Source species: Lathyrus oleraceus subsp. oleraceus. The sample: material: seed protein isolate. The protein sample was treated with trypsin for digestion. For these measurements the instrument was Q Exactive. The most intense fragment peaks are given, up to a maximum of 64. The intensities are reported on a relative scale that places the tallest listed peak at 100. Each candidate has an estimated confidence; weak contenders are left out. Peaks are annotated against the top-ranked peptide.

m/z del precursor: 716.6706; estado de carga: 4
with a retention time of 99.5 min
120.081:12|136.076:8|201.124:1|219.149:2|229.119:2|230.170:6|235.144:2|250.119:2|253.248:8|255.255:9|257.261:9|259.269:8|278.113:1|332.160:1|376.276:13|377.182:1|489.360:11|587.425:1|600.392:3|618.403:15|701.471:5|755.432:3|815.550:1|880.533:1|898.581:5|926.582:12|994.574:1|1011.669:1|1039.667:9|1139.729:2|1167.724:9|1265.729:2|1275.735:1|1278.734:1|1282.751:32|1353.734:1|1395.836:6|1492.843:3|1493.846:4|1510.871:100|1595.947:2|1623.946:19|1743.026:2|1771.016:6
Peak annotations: 376.276 y1+ +K[TMT6plex], 489.360 y2+ +I, 618.403 y3+ +E, 880.533 y5+ +YV, 994.574 y6+ +N, 587.425 b1+ +[TMT6plex]-K[TMT6plex], 701.471 b2+ +N, 926.582 b4+ +PQ, 1039.667 b5+ +L, 1167.724 b6+ +Q, 1282.751 b7+ +D, 1395.836 b8+ +L, 1510.871 b9+ +D, 1623.946 b10+ +I, 1771.016 b11+ +F, 600.392 y3-H2O+, 1265.729 b7-NH3+, 1492.843 b9-H2O+, 1493.846 b9-NH3+, 898.581 a4+, 1011.669 a5+, 1139.729 a6+, 1595.947 a10+, 1743.026 a11+, 201.124 int(DL-CO), 229.119 int(DL), 250.119 int(NY-CO), 278.113 int(NY), 377.182 int(VNY), 120.081 imm(F), 136.076 imm(Y), 230.170 tag ion
Assignment: [TMT6plex]-K[TMT6plex]NPQLQDLDIFVNYVEIK[TMT6plex]
Conf.: almost certain
Next best: nothing close
Elemental formula: C124[13C]12H218N27[15N]3O36; Monoisotopic mass: 2862.6464 Da; Precursor error: +2.4 ppm; Backbone bonds with an ion: 15 of 17; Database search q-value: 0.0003; Residues whose order the peaks leave open: P3-Q4, Y14-V15